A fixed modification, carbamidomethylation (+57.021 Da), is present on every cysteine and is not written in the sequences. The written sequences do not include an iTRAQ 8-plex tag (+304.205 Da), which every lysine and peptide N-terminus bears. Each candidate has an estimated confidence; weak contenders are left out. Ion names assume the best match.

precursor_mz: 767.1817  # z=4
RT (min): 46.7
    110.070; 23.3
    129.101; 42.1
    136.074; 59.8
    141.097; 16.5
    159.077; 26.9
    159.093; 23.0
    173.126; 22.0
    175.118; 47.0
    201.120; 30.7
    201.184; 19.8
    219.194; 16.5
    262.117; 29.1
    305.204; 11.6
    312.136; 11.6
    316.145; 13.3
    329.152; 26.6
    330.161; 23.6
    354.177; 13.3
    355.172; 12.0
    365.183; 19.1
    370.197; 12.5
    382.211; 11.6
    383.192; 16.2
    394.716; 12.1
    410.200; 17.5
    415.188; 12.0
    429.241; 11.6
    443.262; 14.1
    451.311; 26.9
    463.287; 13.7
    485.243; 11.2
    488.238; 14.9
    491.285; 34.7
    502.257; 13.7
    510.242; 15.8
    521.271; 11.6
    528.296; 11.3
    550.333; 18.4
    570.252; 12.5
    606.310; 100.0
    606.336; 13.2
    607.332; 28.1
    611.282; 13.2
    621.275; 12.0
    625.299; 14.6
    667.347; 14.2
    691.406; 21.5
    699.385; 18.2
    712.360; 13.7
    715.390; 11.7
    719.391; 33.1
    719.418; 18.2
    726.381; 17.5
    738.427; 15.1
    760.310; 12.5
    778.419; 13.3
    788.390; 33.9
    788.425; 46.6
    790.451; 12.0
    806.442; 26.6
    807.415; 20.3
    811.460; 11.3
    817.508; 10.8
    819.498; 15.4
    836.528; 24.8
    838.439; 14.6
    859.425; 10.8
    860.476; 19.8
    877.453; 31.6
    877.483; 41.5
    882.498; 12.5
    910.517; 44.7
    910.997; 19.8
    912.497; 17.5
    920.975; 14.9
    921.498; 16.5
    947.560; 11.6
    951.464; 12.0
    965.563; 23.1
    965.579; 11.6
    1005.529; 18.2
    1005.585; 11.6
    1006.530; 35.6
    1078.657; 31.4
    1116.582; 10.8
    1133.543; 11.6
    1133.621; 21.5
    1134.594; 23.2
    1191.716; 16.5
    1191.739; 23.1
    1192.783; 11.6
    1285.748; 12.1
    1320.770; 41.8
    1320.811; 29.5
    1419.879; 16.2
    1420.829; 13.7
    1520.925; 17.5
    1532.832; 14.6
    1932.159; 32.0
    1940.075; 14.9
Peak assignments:
175.118: y1 +R
836.528: y4 +QTK
965.563: y5 +E
1078.657: y6 +I
1191.739: y7 +L
1320.770: y8 +E
1520.925: y10 +TV
817.508: y11 2+ +L
910.517: y13 2+ +GE
491.285: b1 +W
606.310: b2 +D
719.391: b3 +L
806.442: b4 +S
877.483: b5 +A
1005.529: b6 +Q
819.498: y4-NH3
947.560: y5-H2O
788.425: b4-H2O
1116.582: b7-NH3
691.406: a3
159.093: imm W
Suggested sequence: WDLSAQQIGELTVELIEQTKR, probability 99%
Calculated mass: 3064.7018 Da | Precursor mass error: -1.3 ppm | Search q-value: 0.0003 | Neutral mass: 3064.698 Da | Residues whose order the peaks leave open: Q7-I8, G9-E10, T12-V13, Q18-K20

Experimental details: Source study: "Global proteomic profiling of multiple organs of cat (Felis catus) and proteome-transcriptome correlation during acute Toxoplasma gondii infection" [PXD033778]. Species sampled: Felis catus. The sample: time: 7 days post-infection. Proteolytic enzyme: trypsin. Measured on TripleTOF 5600.